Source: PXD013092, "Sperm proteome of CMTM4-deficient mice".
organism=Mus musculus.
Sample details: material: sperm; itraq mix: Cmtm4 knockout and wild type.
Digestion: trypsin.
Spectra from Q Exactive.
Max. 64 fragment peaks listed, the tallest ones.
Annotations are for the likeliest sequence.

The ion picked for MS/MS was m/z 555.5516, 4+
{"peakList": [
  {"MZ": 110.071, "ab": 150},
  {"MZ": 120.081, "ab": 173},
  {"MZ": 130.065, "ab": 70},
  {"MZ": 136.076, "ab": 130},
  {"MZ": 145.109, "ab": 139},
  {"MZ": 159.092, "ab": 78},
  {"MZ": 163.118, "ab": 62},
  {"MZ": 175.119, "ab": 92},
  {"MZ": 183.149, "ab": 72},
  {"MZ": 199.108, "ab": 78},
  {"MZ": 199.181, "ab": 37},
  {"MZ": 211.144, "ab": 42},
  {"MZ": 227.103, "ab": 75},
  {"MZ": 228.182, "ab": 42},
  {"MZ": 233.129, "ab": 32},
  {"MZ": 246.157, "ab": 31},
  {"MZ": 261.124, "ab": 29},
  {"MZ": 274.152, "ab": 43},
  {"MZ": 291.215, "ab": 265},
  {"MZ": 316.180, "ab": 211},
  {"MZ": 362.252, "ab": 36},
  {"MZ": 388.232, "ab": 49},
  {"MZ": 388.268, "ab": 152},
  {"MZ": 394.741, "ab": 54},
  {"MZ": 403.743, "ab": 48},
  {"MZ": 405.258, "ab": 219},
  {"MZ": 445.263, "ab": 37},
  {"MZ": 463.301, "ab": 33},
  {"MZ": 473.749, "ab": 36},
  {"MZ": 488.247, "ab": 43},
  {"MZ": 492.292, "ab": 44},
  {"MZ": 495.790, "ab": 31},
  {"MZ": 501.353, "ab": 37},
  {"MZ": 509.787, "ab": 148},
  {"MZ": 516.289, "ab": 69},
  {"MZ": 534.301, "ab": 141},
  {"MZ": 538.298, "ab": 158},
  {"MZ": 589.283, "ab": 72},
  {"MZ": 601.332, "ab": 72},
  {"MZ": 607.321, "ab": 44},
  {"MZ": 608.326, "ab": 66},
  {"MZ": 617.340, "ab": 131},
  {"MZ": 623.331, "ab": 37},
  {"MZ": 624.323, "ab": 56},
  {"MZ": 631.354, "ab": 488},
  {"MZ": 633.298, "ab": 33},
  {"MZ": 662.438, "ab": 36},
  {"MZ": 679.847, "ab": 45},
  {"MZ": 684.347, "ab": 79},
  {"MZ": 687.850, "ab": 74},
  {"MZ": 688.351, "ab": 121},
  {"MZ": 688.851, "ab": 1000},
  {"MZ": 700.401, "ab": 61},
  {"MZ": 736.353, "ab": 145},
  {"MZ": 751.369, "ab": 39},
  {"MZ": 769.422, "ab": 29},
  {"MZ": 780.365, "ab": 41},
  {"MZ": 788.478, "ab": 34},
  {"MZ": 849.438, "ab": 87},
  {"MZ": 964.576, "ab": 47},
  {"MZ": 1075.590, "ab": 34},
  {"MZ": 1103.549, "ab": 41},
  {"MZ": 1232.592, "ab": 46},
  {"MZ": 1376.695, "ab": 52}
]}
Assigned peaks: {"291.215": "y1 +K(itraq4)", "405.258": "y2 +N", "534.301": "y3 +E", "631.354": "y4 +P", "316.180": "y4^2+", "274.152": "b1 +(itraq4)-E", "788.478": "b4 +LK(itraq4)E", "394.741": "b4^2+", "445.263": "b5^2+ +T", "509.787": "b6^2+ +E", "1075.590": "b7 +G", "538.298": "b7^2+", "1376.695": "b9 +WD", "688.851": "b9^2+", "388.232": "y2-NH3", "516.289": "y3-H2O", "679.847": "b9-H2O^2+", "246.157": "a1", "199.108": "internal-PE-CO", "227.103": "internal-PE", "159.092": "immonium W", "145.109": "tag ion"}
Potential peptides: {"(itraq4)-ELK(itraq4)ETEGWDIVPENK(itraq4)": "near certain"}
Modifications: an iTRAQ 4-plex tag on the N-terminus, an iTRAQ 4-plex tag on K3 and an iTRAQ 4-plex tag on K15
Error: -3.3 ppm
Explained intensity: 56%
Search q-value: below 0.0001